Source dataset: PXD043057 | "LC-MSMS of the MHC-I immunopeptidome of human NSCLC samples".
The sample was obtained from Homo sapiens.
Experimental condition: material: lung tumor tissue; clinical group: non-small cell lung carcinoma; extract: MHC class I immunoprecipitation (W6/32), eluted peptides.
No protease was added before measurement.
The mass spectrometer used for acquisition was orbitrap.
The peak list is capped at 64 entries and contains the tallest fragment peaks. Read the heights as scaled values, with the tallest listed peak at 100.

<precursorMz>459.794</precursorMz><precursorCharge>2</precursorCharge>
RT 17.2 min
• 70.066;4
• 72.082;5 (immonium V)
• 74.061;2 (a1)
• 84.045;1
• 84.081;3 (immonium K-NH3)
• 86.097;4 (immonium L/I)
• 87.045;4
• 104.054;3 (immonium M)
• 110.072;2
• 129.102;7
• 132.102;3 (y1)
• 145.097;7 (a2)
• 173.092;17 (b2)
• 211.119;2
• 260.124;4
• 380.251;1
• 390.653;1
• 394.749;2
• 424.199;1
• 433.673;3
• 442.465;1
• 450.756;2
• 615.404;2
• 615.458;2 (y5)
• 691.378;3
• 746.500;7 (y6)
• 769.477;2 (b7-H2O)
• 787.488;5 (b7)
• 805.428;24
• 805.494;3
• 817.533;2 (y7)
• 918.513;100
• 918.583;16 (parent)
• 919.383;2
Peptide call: TAMKKKVL, probability 0.99
Formula: C41H79N11O10S | Calculated monoisotopic mass: 917.5732 Da | Bond coverage: 4 of 7 | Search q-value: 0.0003